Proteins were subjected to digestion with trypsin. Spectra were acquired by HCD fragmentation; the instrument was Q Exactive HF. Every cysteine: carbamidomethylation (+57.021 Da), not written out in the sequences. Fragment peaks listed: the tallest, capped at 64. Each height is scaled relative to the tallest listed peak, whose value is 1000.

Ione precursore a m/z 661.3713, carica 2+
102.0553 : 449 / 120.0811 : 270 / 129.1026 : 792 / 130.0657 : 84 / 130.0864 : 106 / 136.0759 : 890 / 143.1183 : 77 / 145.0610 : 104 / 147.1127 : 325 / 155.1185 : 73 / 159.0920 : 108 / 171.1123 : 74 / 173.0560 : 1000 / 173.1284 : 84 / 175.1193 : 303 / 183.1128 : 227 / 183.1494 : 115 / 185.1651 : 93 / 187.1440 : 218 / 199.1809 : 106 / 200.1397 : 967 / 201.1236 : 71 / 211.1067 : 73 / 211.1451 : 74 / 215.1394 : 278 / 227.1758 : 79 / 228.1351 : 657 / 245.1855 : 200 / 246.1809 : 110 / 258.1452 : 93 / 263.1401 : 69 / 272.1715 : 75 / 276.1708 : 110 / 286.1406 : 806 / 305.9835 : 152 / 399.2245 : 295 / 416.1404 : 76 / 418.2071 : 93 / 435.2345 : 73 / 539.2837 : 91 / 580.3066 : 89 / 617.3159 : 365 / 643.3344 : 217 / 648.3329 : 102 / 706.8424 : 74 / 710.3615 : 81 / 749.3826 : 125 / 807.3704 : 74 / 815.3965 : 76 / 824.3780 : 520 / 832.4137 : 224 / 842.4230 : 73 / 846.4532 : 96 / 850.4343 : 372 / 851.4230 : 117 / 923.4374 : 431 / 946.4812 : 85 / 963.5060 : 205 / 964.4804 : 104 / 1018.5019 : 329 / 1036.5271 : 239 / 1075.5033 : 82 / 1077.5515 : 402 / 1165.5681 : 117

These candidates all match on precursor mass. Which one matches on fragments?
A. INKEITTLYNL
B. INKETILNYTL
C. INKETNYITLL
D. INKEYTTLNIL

Answer: D

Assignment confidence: 0.99
Fragment annotation: y2 +IL (245.19) | b2 +IN (228.14) | b5 +KEY (648.33) | b6 +T (749.38) | b7 +T (850.43) | b8 +L (963.51) | b9 +N (1077.55) | b9++ (539.28) | y2-H2O (227.18) | b2-NH3 (211.11) | b7-H2O (832.41) | b8-NH3 (946.48) | a2 (200.14) | immonium E (102.06) | immonium Y (136.08)